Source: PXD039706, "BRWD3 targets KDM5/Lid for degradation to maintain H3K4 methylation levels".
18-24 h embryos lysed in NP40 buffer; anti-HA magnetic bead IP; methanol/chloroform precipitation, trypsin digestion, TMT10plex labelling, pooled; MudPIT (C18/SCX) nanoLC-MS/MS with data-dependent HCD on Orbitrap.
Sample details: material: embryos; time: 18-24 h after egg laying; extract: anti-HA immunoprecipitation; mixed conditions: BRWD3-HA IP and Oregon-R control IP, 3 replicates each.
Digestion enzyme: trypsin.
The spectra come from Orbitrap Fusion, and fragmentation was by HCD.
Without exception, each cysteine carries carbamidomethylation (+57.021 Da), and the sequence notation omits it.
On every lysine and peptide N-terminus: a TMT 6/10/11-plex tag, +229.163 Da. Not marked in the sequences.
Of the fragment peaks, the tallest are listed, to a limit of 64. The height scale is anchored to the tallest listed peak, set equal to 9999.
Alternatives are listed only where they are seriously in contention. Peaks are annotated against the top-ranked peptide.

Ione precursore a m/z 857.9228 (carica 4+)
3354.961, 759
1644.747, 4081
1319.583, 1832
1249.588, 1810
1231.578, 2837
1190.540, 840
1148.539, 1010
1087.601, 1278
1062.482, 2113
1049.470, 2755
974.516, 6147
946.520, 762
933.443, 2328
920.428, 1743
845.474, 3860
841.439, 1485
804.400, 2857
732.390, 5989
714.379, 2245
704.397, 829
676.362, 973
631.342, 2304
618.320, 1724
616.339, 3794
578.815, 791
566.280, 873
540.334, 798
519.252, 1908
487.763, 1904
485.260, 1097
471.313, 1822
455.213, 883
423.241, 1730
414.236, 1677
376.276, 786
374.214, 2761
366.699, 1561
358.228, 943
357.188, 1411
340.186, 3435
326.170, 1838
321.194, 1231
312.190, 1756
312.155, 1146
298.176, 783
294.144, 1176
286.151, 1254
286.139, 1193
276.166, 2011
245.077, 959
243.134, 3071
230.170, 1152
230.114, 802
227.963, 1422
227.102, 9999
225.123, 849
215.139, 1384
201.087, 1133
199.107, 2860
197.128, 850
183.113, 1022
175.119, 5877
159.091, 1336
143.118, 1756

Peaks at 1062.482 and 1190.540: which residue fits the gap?
Measured gap 128.058 versus residue mass 128.059: a match to glutamine (Q).

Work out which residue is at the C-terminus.
Residue: arginine (R).

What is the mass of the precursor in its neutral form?
From (m/z − 1.00728) × 4 we get 3427.662 Da.

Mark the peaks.
- imm W, 159.091
- y1, 175.119
- internal TL-H2O, 197.128
- internal EP-CO, 199.107
- internal AE, 201.087
- internal TL, 215.139
- internal LE-H2O, 225.123
- internal EP, 227.102
- internal SAA, 230.114
- intact tag, 230.170
- internal LE, 243.134
- y2, 276.166
- internal PEV, 326.170
- internal PEL, 340.186
- b2, 358.228
- internal PEVE, 455.213
- b3, 471.313
- y4, 519.252
- internal PELPE, 566.280
- y5, 618.320
- b4, 631.342
- a5, 704.397
- b5-H2O, 714.379
- b5, 732.390
- y6, 804.400
- b6, 845.474
- y7, 933.443
- a7, 946.520
- b7, 974.516
- y8, 1062.482
- b8, 1087.601
- y9, 1190.540
- y10, 1319.583
- y13, 1644.747

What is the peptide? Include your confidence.
AGICTLELSAAEPELPEVEQEEWVNETR
Confidence in the match: secure

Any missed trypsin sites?
None present.

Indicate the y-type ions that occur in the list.
y1, y2, y4, y5, y6, y7, y8, y9, y10 and y13.